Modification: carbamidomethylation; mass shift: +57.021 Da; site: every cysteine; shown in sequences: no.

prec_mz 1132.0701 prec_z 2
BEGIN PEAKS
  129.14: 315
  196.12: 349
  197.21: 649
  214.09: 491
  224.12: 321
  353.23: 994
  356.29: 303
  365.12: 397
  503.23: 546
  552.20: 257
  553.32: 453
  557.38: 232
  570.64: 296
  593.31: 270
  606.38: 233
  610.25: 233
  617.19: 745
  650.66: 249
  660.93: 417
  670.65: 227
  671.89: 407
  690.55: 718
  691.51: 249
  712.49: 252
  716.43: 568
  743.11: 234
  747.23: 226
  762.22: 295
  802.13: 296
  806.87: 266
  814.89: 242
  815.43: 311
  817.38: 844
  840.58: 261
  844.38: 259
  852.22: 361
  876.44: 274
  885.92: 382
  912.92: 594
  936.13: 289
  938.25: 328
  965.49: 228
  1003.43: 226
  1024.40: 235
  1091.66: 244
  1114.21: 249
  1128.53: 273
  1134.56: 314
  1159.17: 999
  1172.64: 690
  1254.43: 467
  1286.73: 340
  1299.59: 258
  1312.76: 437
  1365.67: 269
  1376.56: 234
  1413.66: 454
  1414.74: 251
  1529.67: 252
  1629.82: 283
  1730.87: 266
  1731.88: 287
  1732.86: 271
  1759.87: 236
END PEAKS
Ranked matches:
#1 QIQVTTDTGM(ox)QNLTVNLQSR - 0.90
Theoretical neutral mass: 2262.1274 Da
Precursor error: -0.8 ppm
Explained intensity: 29%
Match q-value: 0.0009
Precursor neutral mass: 2262.126 Da
Stretches of unproven order: Q1-T8, G9-M10, Q11-L13, L17-R20
Peak assignments:
b3-NH3+ 353.23
y7+ 817.38
y5+ 617.19
y10+ 1172.64
y6+ 716.43
y4+ 503.23
a2+ 214.09
b5-NH3+ 553.32
b2-H2O+ 224.12
b15-NH3+ 1629.82
b5-H2O+ 552.20
b14-H2O+ 1529.67
y12+ 1376.56

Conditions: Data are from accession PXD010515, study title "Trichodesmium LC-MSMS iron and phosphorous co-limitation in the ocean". The sample comes from Trichodesmium erythraeum IMS101. The sample: strain: IMS101. The digestion used trypsin. Instrument for these spectra: Orbitrap Fusion. Fragment masses are of low resolution, good to about 0.5 m/z.